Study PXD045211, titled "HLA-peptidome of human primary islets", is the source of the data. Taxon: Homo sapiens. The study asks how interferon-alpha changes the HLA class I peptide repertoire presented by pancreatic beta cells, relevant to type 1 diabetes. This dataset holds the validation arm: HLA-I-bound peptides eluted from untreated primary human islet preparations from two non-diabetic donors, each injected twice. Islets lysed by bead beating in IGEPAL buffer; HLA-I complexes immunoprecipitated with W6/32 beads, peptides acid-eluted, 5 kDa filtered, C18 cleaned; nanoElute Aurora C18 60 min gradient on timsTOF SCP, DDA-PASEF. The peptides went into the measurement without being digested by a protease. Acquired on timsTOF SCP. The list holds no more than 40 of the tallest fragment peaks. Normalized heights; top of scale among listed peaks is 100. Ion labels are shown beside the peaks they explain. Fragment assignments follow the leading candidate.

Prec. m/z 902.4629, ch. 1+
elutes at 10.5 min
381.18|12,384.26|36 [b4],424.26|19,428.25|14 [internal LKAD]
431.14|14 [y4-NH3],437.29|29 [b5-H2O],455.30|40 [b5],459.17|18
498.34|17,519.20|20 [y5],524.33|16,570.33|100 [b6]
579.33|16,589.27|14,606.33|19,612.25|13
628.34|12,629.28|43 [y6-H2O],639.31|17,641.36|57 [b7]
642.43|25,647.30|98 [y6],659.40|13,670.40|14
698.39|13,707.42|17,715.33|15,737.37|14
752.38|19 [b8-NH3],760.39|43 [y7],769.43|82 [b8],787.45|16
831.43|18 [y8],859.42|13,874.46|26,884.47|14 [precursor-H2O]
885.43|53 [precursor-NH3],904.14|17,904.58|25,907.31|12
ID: AALKADAQD, confident, 99%
Molecular formula: C37H63N11O15
Calculated mass: 901.4505 Da
Error: +5.7 ppm
Share of listed intensity explained: 64%
Bond coverage: 8 of 8
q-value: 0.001
Protein match: Small ribosomal subunit protein mS25 (MRPS25, P82663)
Precursor neutral mass: 901.456 Da